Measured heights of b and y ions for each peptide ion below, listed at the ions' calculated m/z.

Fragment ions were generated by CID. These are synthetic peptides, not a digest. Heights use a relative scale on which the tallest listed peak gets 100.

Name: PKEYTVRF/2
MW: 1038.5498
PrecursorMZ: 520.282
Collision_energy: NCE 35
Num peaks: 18
166.09 12 y1
226.15 36 b2
259.63 7 b4++
261.66 2 y4++
310.16 2 b5++
322.19 16 y2
343.19 15 y5++
355.20 38 b3
359.69 2 b6++
421.26 12 y3
437.74 91 b7++
471.76 42 y7++
619.31 3 b5
685.37 44 y5
718.38 5 b6
814.41 100 y6
874.48 7 b7
942.50 5 y7

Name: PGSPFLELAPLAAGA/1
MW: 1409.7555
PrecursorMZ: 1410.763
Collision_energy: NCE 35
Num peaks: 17
499.29 5 y6
570.32 3 y7
599.32 10 b6
683.41 3 y8
728.36 14 b7
812.45 1 y9
841.45 27 b8
912.48 100 b9
925.54 1 y10
1009.54 5 b10
1122.62 22 b11
1169.66 8 y12
1193.66 63 b12
1256.69 1 y13
1264.69 64 b13
1313.71 2 y14
1321.72 19 b14

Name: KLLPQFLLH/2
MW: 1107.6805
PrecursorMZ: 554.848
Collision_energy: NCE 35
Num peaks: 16
156.08 3 y1
242.19 5 b2
269.16 7 y2
355.27 29 b3
377.72 5 y6++
382.24 5 y3
434.26 4 y7++
529.31 5 y4
580.38 3 b5
657.37 2 y5
727.45 4 b6
754.42 100 y6
840.53 11 b7
867.51 31 y7
953.62 48 b8
980.59 22 y8